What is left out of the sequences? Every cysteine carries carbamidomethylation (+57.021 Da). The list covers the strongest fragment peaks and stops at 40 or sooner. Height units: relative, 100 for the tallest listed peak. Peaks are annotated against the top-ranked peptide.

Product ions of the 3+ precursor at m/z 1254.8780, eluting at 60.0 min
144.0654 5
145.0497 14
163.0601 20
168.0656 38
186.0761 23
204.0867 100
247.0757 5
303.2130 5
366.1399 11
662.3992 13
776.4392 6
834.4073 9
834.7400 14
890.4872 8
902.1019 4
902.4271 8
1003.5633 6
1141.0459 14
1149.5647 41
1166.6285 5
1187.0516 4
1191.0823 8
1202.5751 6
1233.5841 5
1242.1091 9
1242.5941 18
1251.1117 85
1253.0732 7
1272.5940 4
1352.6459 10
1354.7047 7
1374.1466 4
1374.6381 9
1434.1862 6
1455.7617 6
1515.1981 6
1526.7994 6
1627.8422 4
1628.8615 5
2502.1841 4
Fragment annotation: y2 303.2130; y5 662.3992; y6 776.4392; y7 890.4872; y8 1003.5633; y9 1166.6285; y11 1354.7047; y12 1455.7617; y13 1526.7994; y14 1627.8422; y20(2+) 1149.5647; b2 247.0757; y20-NH3(2+) 1141.0459; HexNAc fragment 144.0654; HexNAc-2H2O 168.0656; HexNAc-H2O 186.0761; HexNAc 204.0867; HexHexNAc 366.1399; Y0(2+) 1272.5940; Y1(2+) 1374.1466; Y1(2+) 13C 1374.6381
Peptide: MDPPCTN[+1216.4229]TTATSTYLNNPYVRK as its M+2 isotope
Match confidence: very likely
Mods: an N-glycan of composition HexNAc2Hex5 on N7
Explained intensity: 57%
Backbone bonds with an ion: 11 of 21
Precursor neutral mass: 3761.612 Da (M+2 peak)
Stretches of unproven order: M1-D2, P3-T8, S12-T13, P18-V20, R21-K22

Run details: organism=Equus caballus. Protease: trypsin. Fragmentation by HCD.